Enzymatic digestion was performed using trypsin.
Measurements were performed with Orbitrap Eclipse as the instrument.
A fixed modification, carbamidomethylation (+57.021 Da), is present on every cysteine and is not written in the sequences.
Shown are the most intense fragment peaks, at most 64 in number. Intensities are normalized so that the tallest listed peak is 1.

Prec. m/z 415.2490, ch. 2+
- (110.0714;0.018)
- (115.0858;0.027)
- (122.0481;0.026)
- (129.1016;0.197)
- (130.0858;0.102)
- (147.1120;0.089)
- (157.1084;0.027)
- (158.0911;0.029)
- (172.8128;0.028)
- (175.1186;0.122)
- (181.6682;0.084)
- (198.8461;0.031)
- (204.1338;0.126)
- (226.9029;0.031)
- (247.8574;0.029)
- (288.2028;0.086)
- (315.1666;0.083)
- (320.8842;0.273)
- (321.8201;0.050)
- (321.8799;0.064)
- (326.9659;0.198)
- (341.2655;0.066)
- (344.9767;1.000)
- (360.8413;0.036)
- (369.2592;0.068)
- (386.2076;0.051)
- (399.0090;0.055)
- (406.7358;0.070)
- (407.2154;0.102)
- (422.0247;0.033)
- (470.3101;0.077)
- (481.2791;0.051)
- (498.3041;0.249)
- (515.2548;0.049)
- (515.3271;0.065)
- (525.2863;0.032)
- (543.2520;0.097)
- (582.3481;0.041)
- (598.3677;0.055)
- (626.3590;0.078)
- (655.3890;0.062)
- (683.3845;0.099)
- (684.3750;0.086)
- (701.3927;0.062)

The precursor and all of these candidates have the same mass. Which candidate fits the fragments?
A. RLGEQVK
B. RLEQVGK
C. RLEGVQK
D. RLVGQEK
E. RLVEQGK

RLVEQGK (E). Matching the b and y ions to the spectrum gives 2 for A, 4 for B, 2 for C, 3 for D and 6 for E.

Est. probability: 95%
Peaks accounted for:
129.10,y1-H2O+
130.09,y1-NH3+
147.11,y1+
204.13,y2+
315.17,y3-NH3+
341.27,a3+
369.26,b3+
406.74,parent-NH3++
470.31,a4+
481.28,b4-NH3+
498.30,b4+
598.37,a5+
626.36,b5+
655.39,a6+
683.38,b6+